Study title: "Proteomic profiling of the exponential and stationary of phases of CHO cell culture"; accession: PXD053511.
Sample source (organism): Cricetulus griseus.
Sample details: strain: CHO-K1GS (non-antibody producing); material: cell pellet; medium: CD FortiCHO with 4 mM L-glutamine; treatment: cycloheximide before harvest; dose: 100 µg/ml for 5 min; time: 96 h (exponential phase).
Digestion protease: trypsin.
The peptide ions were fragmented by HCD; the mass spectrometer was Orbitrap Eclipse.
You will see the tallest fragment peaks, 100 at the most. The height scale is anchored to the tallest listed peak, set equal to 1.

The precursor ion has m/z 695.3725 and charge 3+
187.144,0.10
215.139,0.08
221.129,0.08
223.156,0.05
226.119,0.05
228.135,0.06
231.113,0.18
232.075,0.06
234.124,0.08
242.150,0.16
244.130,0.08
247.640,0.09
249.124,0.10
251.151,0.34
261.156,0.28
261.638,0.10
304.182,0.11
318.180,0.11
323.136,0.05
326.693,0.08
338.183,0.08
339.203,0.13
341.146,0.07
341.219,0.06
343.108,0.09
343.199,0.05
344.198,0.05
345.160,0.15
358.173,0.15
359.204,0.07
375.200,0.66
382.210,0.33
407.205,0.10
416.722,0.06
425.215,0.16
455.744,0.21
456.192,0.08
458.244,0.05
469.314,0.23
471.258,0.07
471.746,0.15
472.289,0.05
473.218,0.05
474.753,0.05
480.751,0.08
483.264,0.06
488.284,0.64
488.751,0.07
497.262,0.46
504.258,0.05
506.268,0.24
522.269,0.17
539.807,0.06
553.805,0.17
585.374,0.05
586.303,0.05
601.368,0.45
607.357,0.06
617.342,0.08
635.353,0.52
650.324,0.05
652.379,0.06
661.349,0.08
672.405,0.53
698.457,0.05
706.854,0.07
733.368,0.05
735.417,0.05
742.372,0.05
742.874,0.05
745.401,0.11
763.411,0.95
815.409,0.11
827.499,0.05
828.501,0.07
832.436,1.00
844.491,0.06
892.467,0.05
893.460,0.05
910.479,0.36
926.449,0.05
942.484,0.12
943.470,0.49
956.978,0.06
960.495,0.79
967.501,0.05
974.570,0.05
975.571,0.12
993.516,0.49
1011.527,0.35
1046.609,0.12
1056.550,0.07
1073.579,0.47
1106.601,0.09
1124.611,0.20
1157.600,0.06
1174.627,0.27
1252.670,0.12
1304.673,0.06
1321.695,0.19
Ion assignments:
ion	m/z
TL-CO internal	187.144
TL internal	215.139
FT-CO internal	221.129
a2	223.156
LN internal	228.135
FT-H2O internal	231.113
C(+57.02)A internal	232.075
LQ internal	242.150
y2-NH3	244.130
FT internal	249.124
b2	251.151
y2	261.156
b5++	261.638
b6++	318.180
b3	338.183
PLQ internal	339.203
LLN internal	341.219
TLQ internal	343.199
C(+57.02)AL internal	345.160
y3-NH3	358.173
y3	375.200
b7++	382.210
b4-H2O	407.205
y7++	416.722
b4	425.215
b8++	455.744
C(+57.02)ALL internal	458.244
y4-NH3	471.258
LQC(+57.02)A internal	473.218
y8++	480.751
y4	488.284
b9-H2O++	497.262
b5-H2O	504.258
b9++	506.268
b5	522.269
b10-H2O++	553.805
y5	601.368
a6	607.357
b6-H2O	617.342
b6	635.353
y11++	661.349
y6	672.405
b12++	706.854
b13-H2O++	733.368
a7	735.417
b13++	742.372
b13++ M+1	742.874
b7-H2O	745.401
b7	763.411
y7-NH3	815.409
y7	832.436
b8-H2O	892.467
b8-NH3	893.460
b8	910.479
y8-NH3	943.470
y8	960.495
b9-H2O	993.516
b9	1011.527
y9-NH3	1056.550
y9	1073.579
b10-H2O	1106.601
b10	1124.611
y10-NH3	1157.600
y10	1174.627
b11	1252.670
y11-NH3	1304.673
y11	1321.695
Proposed peptide: LHSSPLQFTLQC(+57.02)ALLNNK
Confidence in the match: very high, 99%
Runners-up: -
Mass error: +3.5 ppm; Explained intensity: 85%; Backbone bonds with an ion: 15 of 17; Protein: Leucine-rich PPR motif-containing protein, mitochondrial (Lrpprc, G3GV47); Location: 401-418; Observed mass: 2083.096 Da
Another precursor seems to contribute: ASGQAFELILSPR (2+), giving y3 359.204, y4 472.289, y5 585.374, y6 698.457, y7 827.499, y8 974.570